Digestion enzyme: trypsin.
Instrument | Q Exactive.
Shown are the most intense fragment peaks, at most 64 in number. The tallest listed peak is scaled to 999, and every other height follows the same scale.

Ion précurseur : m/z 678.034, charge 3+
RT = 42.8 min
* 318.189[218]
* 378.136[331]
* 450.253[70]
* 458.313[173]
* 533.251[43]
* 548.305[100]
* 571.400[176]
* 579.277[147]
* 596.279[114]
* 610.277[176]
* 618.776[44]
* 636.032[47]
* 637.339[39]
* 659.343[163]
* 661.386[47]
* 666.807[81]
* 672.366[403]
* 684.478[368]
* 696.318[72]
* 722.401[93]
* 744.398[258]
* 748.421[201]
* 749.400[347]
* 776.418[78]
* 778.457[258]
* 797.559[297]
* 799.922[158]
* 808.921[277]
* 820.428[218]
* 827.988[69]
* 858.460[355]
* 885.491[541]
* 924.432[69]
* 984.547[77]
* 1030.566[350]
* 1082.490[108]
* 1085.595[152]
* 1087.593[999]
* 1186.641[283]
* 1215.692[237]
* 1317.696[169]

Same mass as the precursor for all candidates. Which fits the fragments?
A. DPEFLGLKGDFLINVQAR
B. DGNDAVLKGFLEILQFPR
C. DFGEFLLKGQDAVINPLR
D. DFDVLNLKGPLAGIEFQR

D
The counts of b and y ions that match are 0 for A, 0 for B, 1 for C and 11 for D.

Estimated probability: 99%
Fragment annotation:
mz,ion
378.136,b3
450.253,y3
579.277,y4
672.366,prec-NH3^3+
749.400,y6
778.457,y14^2+
820.428,y7
827.988,y15^2+
885.491,y16^2+
1030.566,y9
1087.593,y10
1215.692,y11
Further peaks fit a co-eluting peptide: FGIVEGLMTTVHSITATQK (3+, m/z 678.37): y5 548.305, y6 661.386, y7 748.421, y9 984.547, y10 1085.595, y11 1186.641, y12 1317.696